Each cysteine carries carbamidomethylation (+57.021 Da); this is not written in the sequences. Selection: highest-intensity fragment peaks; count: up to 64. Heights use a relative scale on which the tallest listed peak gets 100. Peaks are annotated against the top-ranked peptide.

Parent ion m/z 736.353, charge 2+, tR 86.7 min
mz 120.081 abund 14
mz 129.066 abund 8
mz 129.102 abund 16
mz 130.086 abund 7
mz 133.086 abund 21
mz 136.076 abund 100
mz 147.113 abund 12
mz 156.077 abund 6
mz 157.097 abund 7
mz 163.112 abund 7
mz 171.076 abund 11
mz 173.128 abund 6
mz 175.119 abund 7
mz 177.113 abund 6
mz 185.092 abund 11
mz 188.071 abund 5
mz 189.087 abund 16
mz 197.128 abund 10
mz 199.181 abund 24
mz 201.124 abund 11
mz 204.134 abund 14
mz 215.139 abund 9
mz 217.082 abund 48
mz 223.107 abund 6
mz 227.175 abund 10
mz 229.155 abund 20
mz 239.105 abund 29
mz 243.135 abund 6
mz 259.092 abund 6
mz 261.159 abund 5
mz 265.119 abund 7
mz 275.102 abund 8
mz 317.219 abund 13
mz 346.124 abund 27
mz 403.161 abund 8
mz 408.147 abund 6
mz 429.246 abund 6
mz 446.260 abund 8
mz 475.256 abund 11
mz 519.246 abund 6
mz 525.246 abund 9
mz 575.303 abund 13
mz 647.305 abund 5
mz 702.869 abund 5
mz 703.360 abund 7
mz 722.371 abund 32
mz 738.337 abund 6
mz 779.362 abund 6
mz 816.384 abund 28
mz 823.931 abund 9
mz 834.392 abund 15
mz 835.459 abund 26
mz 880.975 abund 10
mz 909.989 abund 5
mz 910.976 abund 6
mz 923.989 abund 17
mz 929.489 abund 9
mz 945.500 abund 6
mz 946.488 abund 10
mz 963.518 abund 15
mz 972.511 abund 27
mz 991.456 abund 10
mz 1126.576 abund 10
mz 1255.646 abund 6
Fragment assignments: 147.113 y1 | 204.134 y2 | 317.219 y3 | 446.260 y4 | 575.303 y5 | 722.371 y6 | 835.459 y7 | 963.518 y8 | 1126.576 y9 | 217.082 b2 | 346.124 b3 | 129.102 y1-H2O | 130.086 y1-NH3 | 945.500 y8-H2O | 946.488 y8-NH3 | 189.087 a2 | 215.139 int(EL-CO) | 243.135 int(EL) | 259.092 int(EE) | 261.159 int(LF) | 519.246 int(LFEE) | 120.081 F immonium | 136.076 Y immonium
Possible peptides:
1. TDEYQLFEELGK, 0.99
PTMs: none | Molecular formula: C66H98N14O24 | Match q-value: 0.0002 | Protein match: Calcium/calmodulin-dependent protein kinase type II subunit delta (CAMK2D, Q13557) | Protein's organism: Homo sapiens | Observed mass: 1470.691 Da

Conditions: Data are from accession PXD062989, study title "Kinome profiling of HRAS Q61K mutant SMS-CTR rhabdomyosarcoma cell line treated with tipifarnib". The specimen is from Homo sapiens. The protein sample was treated with trypsin for digestion. The peptide ions were fragmented by HCD; the mass spectrometer was Q Exactive HF.